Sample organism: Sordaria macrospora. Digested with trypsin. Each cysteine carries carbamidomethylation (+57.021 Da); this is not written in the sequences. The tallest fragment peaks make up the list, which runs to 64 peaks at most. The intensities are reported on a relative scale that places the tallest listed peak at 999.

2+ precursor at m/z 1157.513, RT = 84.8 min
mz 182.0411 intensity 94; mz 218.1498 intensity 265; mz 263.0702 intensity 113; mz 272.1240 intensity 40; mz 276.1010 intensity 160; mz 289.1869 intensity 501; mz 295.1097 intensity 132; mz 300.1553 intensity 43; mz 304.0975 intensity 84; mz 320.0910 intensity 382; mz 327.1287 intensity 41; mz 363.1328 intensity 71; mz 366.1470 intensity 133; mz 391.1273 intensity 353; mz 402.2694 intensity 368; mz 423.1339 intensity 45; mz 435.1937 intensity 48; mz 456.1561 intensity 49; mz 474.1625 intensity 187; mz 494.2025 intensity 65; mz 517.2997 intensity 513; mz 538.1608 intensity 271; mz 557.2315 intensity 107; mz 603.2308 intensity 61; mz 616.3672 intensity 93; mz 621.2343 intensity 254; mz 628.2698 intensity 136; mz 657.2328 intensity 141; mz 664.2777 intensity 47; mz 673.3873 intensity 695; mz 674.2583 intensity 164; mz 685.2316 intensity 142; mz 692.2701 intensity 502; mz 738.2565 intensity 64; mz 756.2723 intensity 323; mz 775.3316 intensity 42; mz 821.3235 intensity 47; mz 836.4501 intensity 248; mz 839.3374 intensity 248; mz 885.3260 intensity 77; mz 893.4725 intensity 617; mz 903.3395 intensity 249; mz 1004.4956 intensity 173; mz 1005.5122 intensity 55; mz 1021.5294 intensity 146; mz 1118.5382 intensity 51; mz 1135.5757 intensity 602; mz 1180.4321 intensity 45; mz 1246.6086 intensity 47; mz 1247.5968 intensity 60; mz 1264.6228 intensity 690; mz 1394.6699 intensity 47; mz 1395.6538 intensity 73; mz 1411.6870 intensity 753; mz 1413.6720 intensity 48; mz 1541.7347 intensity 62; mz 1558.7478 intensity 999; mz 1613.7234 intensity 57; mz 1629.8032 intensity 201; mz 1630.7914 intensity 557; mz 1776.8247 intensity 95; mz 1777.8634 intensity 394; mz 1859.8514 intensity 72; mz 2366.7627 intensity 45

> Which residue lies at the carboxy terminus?
K (lysine).

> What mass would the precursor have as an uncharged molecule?
The neutral mass is 2313.011 Da, from (m/z − 1.00728) × 2.

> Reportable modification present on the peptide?
Yes. Present: oxidation on M2 and oxidation on M5.

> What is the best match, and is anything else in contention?
DM(ox)GAM(ox)FAFFENQGYGVDIAAK
Probability: 99%

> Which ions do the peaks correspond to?
218.1498 y2+ | 289.1869 y3+ | 402.2694 y4+ | 517.2997 y5+ | 616.3672 y6+ | 673.3873 y7+ | 836.4501 y8+ | 893.4725 y9+ | 1021.5294 y10+ | 1135.5757 y11+ | 1264.6228 y12+ | 1411.6870 y13+ | 1558.7478 y14+ | 1629.8032 y15+ | 263.0702 b2+ | 320.0910 b3+ | 391.1273 b4+ | 538.1608 b5+ | 685.2316 b6+ | 756.2723 b7+ | 903.3395 b8+ | 1004.4956 y10-NH3+ | 1118.5382 y11-NH3+ | 1246.6086 y12-H2O+ | 1247.5968 y12-NH3+ | 1394.6699 y13-NH3+ | 1541.7347 y14-NH3+ | 327.1287 b4-CH4SO+ | 474.1625 b5-CH4SO+ | 621.2343 b6-CH4SO+ | 692.2701 b7-CH4SO+ | 738.2565 b7-H2O+ | 839.3374 b8-CH4SO+ | 885.3260 b8-H2O+ | 363.1328 a4+ | 657.2328 a6+ | 272.1240 int. GVD | 276.1010 int. M(ox)GA | 295.1097 int. M(ox)F | 300.1553 int. DIA | 366.1470 int. AM(ox)F | 423.1339 int. M(ox)GAM(ox)

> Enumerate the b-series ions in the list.
b2, b3, b4, b5, b6, b7 and b8.

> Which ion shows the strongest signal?
m/z: 1558.7478 | Ion: y14+ | Description: the last 14 residues (FFENQGYGVDIAAK), charge 1+